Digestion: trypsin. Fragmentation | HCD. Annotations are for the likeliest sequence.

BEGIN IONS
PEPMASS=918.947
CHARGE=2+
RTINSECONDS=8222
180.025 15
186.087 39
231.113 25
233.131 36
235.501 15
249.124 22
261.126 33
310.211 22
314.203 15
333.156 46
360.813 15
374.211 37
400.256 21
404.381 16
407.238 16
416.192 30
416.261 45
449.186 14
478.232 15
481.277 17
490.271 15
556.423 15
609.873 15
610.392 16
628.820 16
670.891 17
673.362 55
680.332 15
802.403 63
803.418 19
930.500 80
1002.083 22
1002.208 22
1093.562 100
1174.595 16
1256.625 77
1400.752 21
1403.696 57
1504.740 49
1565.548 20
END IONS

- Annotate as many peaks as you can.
  - 416.261: y3
- 673.362: y6
- 802.403: y7
- 930.500: y8
- 1093.562: y9
- 1256.625: y10
- 628.820: y10++
- 1403.696: y11
- 1504.740: y12
- 186.087: b2
- 333.156: b3
- 416.192: b4-H2O
- 231.113: internal FT-H2O
- 249.124: internal FT

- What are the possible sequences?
  NAFTFYYKEAADQLR - high, 99%

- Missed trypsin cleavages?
  Yes; the enzyme missed 1, after K8.